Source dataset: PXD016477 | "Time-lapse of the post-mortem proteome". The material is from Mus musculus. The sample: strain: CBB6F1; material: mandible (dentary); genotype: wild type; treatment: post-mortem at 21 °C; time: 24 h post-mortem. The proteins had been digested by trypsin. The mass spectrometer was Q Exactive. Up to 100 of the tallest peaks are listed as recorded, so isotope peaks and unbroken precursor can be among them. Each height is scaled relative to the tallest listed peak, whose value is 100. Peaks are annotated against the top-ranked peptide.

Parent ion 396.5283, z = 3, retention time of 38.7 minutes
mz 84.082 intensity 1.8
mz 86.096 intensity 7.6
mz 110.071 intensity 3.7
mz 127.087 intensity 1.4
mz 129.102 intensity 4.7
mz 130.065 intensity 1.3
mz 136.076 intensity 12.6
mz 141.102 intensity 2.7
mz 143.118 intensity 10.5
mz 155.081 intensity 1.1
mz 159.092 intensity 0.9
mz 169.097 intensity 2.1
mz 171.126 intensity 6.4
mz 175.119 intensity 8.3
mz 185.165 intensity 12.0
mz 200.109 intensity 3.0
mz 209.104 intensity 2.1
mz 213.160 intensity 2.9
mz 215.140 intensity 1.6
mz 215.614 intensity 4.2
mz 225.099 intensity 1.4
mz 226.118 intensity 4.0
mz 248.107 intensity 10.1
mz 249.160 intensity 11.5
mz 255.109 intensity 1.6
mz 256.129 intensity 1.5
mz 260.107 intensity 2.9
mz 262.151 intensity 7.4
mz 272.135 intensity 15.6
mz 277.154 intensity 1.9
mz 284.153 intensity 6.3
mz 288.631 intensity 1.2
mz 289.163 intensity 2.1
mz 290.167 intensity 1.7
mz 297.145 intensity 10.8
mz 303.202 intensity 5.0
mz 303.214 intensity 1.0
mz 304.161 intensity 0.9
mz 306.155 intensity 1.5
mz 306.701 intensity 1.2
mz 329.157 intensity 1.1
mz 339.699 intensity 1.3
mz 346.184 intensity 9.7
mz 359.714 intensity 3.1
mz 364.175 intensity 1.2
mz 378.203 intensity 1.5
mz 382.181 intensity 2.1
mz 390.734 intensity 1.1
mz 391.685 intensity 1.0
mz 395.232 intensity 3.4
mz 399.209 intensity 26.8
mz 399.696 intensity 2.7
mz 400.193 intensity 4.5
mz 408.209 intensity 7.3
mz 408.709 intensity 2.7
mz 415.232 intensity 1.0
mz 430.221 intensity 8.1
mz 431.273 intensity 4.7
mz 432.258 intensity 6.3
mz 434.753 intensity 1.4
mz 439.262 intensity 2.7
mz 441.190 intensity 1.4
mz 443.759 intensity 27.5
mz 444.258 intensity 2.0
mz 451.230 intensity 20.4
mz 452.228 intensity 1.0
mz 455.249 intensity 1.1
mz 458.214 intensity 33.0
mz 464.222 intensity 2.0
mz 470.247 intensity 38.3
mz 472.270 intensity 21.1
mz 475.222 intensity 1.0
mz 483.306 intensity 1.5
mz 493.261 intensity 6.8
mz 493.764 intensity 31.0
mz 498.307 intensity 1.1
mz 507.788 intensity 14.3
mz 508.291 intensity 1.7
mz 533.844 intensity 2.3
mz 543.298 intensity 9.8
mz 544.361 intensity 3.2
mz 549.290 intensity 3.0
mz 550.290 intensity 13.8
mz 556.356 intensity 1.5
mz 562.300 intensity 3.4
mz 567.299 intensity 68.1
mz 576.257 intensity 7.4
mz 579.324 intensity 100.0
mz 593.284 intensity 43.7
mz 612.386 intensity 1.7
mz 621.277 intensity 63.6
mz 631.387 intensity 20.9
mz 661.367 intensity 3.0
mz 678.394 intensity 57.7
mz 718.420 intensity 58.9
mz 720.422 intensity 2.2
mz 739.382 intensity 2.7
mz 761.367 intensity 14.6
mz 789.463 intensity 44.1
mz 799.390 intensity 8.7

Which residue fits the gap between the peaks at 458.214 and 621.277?
The spacing comes out at 163.063. That corresponds to tyrosine (Y), residue mass 163.063.

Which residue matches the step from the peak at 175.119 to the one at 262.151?
That is a gap of 87.032, so it matches serine (S) (residue mass 87.032).

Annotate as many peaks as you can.
175.119 y1 +R
262.151 y2 +S
399.209 y3 +H
200.109 y3++
470.247 y4 +A
567.299 y5 +P
284.153 y5++
306.155 y7+++ +WY
272.135 b2 +RD
458.214 b3 +W
621.277 b4 +Y
382.181 y3-NH3
549.290 y5-H2O
255.109 b2-NH3
441.190 b3-NH3
430.221 a3
593.284 a4
110.071 immonium H
136.076 immonium Y
159.092 immonium W

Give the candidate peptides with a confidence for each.
1) RDWYPAHSR 99%